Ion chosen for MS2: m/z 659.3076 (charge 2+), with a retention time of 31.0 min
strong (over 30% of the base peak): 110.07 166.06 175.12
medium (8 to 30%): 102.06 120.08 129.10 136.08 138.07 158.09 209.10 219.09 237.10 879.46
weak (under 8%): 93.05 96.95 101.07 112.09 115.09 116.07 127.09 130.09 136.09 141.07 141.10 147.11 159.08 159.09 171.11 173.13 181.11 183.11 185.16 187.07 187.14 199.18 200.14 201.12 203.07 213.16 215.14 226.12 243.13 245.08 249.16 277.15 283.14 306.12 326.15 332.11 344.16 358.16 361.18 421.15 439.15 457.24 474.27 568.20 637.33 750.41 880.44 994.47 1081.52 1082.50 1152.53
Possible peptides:
#1 [+27.9949]-HASDELYLGER - 0.80
#2 [+27.9949]-HASDEIYLGER - 0.10
The I/L forms fit the peaks equally well.
Observed mass: 1316.601 Da
Identified fragments (best match):
102.06: immonium E
110.07: immonium H
112.09: immonium R-NH3
136.08: immonium Y
138.07: a(1)
141.07: int(AS-H2O)
158.09: y(1)-NH3
159.08: int(AS)
166.06: b(1)
171.11: int(LG)
175.12: y(1)
187.07: int(GE)
203.07: int(SD)
209.10: a(2)
215.14: int(EL-CO)
219.09: b(2)-H2O
237.10: b(2)
243.13: int(EL)
245.08: int(DE)
249.16: int(LY-CO)
277.15: int(LY)
306.12: b(3)-H2O
332.11: int(SDE)
344.16: y(3)-NH3
358.16: int(DEL)
361.18: y(3)
421.15: b(4)-H2O
439.15: b(4)
457.24: y(4)-NH3
474.27: y(4)
568.20: b(5)
637.33: y(5)
750.41: y(6)
879.46: y(7)
994.47: y(8)
1081.52: y(9)
1152.53: y(10)

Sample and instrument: The peptides result from digestion with trypsin. The peptide ions were fragmented by HCD.